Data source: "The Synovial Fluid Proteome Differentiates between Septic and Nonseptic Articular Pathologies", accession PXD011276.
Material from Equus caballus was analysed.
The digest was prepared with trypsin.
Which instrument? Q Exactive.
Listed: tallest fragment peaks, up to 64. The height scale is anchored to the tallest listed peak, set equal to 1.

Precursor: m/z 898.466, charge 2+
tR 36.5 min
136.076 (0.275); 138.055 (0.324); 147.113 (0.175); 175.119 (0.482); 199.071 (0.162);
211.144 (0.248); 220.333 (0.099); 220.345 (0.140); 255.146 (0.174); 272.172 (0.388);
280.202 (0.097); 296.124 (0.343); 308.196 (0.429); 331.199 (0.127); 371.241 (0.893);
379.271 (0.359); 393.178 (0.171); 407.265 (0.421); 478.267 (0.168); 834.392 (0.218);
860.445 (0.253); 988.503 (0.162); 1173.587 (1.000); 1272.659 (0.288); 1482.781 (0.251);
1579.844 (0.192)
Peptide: ESPPLVGQQSTVSDVPR, very strong, 99%
PTMs: none | Chemical formula: C76H126N22O28 | Explained intensity: 75% | Bonds covered: 9 of 16 | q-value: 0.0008 | From protein: Fibronectin (FN1, Q28377) | Residues: 1527-1543 | Organism: Equus caballus | Specificity: one end was not made by the enzyme | Residues the ladder does not order: E1-S2, P4-L5, G7-Q8, S10-D14
Annotation:
- 175.119: y_1
- 199.071: b_2-H2O
- 211.144: internal-PL
- 255.146: y_2-NH3
- 272.172: y_2
- 296.124: b_3-H2O
- 308.196: internal-PPL
- 371.241: y_3
- 393.178: b_4-H2O
- 407.265: internal-PPLV
- 860.445: y_8
- 988.503: y_9
- 1173.587: y_11
- 1272.659: y_12
- 1482.781: y_14
- 1579.844: y_15